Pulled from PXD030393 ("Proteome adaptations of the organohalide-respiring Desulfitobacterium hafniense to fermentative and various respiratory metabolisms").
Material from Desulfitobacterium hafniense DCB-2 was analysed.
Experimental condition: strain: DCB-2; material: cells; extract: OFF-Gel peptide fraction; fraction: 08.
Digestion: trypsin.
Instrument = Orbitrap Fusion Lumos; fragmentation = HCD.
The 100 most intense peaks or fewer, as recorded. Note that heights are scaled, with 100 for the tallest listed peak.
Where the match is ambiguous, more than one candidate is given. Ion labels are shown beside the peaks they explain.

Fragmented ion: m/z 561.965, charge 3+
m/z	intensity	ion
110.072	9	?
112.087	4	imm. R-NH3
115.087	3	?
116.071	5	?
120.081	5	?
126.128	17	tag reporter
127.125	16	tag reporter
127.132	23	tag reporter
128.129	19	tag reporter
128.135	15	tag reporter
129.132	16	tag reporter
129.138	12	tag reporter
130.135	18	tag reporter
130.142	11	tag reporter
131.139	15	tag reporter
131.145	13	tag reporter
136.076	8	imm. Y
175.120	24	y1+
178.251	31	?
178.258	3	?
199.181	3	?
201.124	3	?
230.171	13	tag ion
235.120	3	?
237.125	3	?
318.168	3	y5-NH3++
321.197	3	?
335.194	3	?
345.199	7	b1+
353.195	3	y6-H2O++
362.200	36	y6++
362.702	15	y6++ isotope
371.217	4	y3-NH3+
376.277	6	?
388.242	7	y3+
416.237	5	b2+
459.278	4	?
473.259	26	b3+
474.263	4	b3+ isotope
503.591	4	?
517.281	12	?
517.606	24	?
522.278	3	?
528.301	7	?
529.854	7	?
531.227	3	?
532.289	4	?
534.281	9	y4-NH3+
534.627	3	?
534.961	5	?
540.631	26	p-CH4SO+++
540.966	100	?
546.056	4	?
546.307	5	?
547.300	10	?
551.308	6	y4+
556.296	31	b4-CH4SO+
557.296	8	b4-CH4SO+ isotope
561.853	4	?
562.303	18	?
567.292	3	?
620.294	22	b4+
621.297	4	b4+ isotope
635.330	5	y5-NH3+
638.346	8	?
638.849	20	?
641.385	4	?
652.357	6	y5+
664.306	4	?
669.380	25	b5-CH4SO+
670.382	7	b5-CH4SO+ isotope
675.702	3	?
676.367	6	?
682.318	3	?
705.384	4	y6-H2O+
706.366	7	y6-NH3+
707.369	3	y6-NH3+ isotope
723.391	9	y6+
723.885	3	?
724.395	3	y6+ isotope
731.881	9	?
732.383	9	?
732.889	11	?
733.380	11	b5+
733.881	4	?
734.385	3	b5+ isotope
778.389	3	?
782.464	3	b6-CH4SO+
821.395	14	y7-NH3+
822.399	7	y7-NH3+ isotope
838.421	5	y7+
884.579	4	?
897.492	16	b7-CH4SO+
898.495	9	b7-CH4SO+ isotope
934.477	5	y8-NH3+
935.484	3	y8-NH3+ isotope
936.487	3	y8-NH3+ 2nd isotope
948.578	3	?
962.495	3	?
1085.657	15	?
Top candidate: (tmt)-DAGM(ox)LIDATYGRR 0.99
Theoretical neutral mass: 1682.8613 Da
Bond coverage: 11 of 12
Protein match: Putative regulatory protein Dhaf_3895 (Dhaf_3895, B8FSC3)
Location: 39-51
Order not fixed by the main ion series: G11-R12